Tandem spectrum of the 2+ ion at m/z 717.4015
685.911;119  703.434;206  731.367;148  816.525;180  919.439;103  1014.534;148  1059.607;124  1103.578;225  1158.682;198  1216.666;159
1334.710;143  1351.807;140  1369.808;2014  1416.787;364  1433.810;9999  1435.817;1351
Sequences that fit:
* KM[+15.9949]VQDLSTIAIAK: high, 90%
Modified residues: oxidation on M2
Molecular formula: C62H112N16O20S
Precursor error: -5.2 ppm
Explained intensity: 74%
Cleavages seen: 7 of 12
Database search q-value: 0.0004
Observed mass: 1432.788 Da
Marked peaks: 703.434 [y7] | 731.367 [b6] | 816.525 [y8] | 919.439 [b8] | 1014.534 [b9-H2O] | 1059.607 [y10] | 1103.578 [b10] | 1158.682 [y11] | 1216.666 [b11] | 1433.810 [parent]

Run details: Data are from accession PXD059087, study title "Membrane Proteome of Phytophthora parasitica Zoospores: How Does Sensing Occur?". Sampled organism(s): Phytophthora nicotianae. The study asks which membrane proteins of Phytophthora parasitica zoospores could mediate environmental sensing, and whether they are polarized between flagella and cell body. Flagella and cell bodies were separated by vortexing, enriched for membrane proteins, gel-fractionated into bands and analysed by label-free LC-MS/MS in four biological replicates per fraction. Conditions of this sample: material: zoospore flagella membrane fraction; time: zoospore stage; medium: V8 liquid medium, then 2% water agar for 7 days, zoospores released in water; extract: membrane-enriched (Mem-PER), SDS-PAGE gel band in-gel tryptic digest. The proteins were cleaved with trypsin. The mass spectrometer used for acquisition was timsTOF Pro.